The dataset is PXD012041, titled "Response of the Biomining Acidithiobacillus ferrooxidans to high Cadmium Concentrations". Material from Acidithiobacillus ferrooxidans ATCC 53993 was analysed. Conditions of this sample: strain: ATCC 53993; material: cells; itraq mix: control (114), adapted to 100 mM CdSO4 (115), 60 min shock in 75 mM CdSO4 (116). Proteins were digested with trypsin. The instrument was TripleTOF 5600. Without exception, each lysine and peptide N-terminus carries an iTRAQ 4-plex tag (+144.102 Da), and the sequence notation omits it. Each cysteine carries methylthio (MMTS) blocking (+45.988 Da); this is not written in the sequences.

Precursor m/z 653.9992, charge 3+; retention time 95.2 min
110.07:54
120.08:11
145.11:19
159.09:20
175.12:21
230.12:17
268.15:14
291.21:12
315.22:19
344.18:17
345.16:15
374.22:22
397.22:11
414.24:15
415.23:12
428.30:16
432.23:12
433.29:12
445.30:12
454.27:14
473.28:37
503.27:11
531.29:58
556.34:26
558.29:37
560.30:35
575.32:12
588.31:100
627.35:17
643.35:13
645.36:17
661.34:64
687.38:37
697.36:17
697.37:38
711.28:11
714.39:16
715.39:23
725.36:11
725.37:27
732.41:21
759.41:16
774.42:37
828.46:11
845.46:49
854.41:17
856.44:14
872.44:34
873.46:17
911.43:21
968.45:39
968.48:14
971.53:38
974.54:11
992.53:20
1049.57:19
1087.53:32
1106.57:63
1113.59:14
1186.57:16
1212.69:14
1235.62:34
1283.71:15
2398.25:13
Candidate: LTGDGHEGGFAITGAAWR (secure)
Molecular formula: C84[13C]3H130N25[15N]O26
Precursor error: +1.9 ppm
Intensity explained: 51%
Bond coverage: 13 of 17
Neutral mass: 1958.976 Da
Order not shown by the fragments: L1-D4, A16-W17
Assignments:
imm(H) 110.07
imm(F) 120.08
imm(W) 159.09
y1 175.12
y2-NH3 344.18
y3 432.23
y4 503.27
b4 531.29
y5 560.30
b5 588.31
y6 661.34
a6 697.37
b6 725.37
y7 774.42
y8 845.46
b7 854.41
b8 911.43
b9 968.45
y9 992.53
y10 1049.57
y11 1106.57
b11 1186.57
y12 1235.62